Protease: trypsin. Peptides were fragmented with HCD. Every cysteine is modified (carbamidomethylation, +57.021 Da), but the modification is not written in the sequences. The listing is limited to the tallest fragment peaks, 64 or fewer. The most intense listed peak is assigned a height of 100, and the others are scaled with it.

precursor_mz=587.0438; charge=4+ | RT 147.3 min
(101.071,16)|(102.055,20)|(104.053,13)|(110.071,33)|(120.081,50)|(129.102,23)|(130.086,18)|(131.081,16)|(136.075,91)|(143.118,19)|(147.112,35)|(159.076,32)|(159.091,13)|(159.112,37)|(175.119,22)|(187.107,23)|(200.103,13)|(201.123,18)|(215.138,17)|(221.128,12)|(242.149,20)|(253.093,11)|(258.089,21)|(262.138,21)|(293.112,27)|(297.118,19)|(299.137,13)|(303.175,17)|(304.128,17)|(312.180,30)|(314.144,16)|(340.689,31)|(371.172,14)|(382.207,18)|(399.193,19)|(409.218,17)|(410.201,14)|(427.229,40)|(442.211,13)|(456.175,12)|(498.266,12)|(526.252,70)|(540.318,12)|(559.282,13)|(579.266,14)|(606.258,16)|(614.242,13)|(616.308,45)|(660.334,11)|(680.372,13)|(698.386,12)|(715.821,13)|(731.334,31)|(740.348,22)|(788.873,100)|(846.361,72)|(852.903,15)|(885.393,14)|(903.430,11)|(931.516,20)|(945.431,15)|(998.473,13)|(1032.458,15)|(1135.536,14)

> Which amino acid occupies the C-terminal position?
Lysine (K)

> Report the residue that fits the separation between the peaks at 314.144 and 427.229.
The observed gap, 113.085, agrees with the residue mass of leucine or isoleucine (L/I), 113.084.

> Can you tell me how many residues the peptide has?
Its length is 21 residues.

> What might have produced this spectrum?
QANILTGAPCLAHLEEEVHDK, probability 0.99

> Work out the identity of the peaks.
ion	m/z
a1	101.071
imm. E	102.055
imm. H	110.071
y1-H2O	129.102
y1-NH3	130.086
y1	147.112
b2	200.103
internal LT	215.138
internal HD	253.093
internal PC	258.089
y2	262.138
b3-NH3	297.118
b3	314.144
internal PCL	371.172
y3	399.193
b4-H2O	409.218
b4-NH3	410.201
b4	427.229
internal APCL	442.211
y4	498.266
y13 3+	526.252
b5	540.318
internal PCLAH	579.266
y11 2+	660.334
b7-H2O	680.372
b7	698.386
y12 2+	740.348
y13 2+	788.873
y15 2+	852.903
y7	885.393
y16 2+	903.430
y8	998.473
y9	1135.536
Apparently also in the isolation window: ASYYEISVDDGPWEK (3+), giving b2 159.076, y4 559.282, b5 614.242, y5 616.308, y6 731.334, y7 846.361, y8 945.431, y9 1032.458